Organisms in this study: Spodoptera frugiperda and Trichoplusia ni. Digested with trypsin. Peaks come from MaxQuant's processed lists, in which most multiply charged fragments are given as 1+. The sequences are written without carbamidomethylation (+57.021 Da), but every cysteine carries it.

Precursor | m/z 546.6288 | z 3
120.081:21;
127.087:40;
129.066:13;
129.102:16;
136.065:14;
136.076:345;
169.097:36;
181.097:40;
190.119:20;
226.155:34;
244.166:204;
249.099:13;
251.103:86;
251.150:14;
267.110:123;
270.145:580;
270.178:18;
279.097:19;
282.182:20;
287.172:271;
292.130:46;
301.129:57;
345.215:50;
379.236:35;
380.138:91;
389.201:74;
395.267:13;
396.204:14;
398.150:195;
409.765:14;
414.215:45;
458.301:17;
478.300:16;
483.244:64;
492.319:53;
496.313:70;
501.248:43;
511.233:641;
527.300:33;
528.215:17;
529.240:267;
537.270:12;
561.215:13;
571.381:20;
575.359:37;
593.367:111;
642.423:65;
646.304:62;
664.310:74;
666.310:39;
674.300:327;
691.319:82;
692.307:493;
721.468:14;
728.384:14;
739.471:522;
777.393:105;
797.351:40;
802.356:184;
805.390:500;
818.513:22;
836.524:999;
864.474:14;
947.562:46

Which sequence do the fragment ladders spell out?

Neutral mass 1636.865 Da (precursor m/z 546.6288, 3+).

Here is the y series, read from the C-terminus and starting from water plus a proton (19.018):
y2 244.166: +225.148 = perhaps K + P (order unknown)
y3 345.215: +101.049 = T
y4 458.301: +113.086 = L/I
y5 571.381: +113.080 = L/I
y6 642.423: +71.042 = A
y7 739.471: +97.048 = P
y8 836.524: +97.053 = P
Intact peptide (MH+) less the final y ion: 801.35 = a gap of unknown composition

Series: b; read from: N-terminus; start: a proton (1.007):
b2 267.110: +266.103 = perhaps E + H (order unknown)
b3 398.150: +131.040 = M
b4 511.233: +113.083 = L/I
b5 674.300: +163.067 = Y
b6 802.356: +128.056 = Q

That gives [266.103]MLYQPPALLT[225.148]; these steps do not settle the rest. I and L are not distinguished.

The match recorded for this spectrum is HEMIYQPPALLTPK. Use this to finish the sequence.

- HE: calculated 266.102, observed 266.103
- PK: calculated 225.148, observed 225.148
The whole peptide comes to 1636.865 Da, against 1636.865 measured.

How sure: 0.99
Assigned peaks: y1-H2O (129.102) | immonium Y (136.076) | PA internal (169.097) | y2-H2O (226.155) | y2 (244.166) | b2-H2O (249.099) | b2 (267.110) | PAL internal (282.182) | YQ internal (292.130) | y3 (345.215) | PPAL internal (379.236) | b3-H2O (380.138) | PALL internal (395.267) | b3 (398.150) | y8-H2O^2+ (409.765) | y4 (458.301) | PPALL internal (492.319) | PALLT internal (496.313) | b4 (511.233) | y5 (571.381) | PPALLT internal (593.367) | y6 (642.423) | a5 (646.304) | b5 (674.300) | y7-H2O (721.468) | y7 (739.471) | b6 (802.356) | y8-H2O (818.513) | y8 (836.524) | y9-NH3 (947.562)